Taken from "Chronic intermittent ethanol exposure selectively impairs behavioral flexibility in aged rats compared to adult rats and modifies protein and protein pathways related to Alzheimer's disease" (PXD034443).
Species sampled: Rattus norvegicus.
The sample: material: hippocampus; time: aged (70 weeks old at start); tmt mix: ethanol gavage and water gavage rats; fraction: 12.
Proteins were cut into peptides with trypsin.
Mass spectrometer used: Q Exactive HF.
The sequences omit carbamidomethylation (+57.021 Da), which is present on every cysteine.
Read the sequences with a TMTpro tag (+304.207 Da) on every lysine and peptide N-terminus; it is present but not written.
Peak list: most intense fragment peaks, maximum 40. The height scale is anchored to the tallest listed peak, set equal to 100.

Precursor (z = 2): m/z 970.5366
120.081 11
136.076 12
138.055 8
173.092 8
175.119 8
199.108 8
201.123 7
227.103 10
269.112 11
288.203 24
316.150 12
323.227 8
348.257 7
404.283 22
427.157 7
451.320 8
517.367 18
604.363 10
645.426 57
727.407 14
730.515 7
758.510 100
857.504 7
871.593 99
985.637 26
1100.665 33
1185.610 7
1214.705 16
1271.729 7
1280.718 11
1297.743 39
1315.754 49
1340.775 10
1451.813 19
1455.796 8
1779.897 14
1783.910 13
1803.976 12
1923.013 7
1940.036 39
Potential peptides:
- VLQLINDNTATALSY [0.99]
PTMs: only the fixed ones; Monoisotopic mass: 1939.0587 Da; Matched intensity: 64%; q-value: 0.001; Protein match: Hypoxia up-regulated protein 1 (Hyou1, Q63617); Organism: Rattus norvegicus; Precursor neutral mass: 1939.059 Da; Order not fixed by the main ion series: A10-L13, S14-Y15
Annotation: 136.076 -> Imm-Y, 173.092 -> TA internal, 201.123 -> LS internal, 269.112 -> y2, 404.283 -> b1, 517.367 -> b2, 645.426 -> b3, 730.515 -> a4, 758.510 -> b4, 871.593 -> b5, 985.637 -> b6, 1100.665 -> b7, 1214.705 -> b8, 1297.743 -> b9-H2O, 1315.754 -> b9